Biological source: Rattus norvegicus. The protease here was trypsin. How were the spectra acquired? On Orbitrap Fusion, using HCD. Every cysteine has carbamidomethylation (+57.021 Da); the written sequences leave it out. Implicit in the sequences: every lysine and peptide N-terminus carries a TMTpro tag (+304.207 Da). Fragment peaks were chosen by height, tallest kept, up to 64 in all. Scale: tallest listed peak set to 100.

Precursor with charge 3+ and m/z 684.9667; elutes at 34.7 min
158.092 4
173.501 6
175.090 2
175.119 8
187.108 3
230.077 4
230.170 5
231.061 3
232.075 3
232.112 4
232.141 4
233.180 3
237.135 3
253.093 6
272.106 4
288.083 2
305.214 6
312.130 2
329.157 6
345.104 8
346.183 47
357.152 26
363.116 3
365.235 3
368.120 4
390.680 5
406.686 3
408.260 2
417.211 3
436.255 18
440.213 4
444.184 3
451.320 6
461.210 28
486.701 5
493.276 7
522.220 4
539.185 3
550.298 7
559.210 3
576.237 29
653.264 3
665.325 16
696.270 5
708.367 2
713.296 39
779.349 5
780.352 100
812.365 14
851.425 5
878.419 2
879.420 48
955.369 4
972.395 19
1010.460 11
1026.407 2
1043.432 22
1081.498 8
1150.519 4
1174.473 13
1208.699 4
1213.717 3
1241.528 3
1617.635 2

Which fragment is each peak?
175.119 y1
232.141 y2
346.183 y3
461.210 y4
576.237 y5
713.296 y6
357.152 y6++
812.365 y7
406.686 y7++
972.395 y8
486.701 y8++
1043.432 y9
522.220 y9++
1174.473 y10
1617.635 y15
436.255 b1
493.276 b2
550.298 b3
665.325 b4
780.352 b5
879.420 b6
1010.460 b7
1081.498 b8
1241.528 b9
158.092 y1-NH3
329.157 y3-NH3
444.184 y4-NH3
559.210 y5-NH3
696.270 y6-NH3
955.369 y8-NH3
1026.407 y9-NH3
408.260 a1
851.425 a6
230.077 DN internal
231.061 DD internal
232.075 AC internal
237.135 VH internal
253.093 HD internal
288.083 GDD internal
345.104 DDN internal
363.116 MAC internal
368.120 HDD internal
305.214 intact tag

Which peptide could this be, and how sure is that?
1) MGGDDVMACVHDDNGR | 99%

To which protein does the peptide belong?
DOMON domain-containing protein FRRS1L (Frrs1l, D3ZE85), residues 154 to 169 (shared; other genes: 1).

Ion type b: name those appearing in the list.
b1, b2, b3, b4, b5, b6, b7, b8 and b9.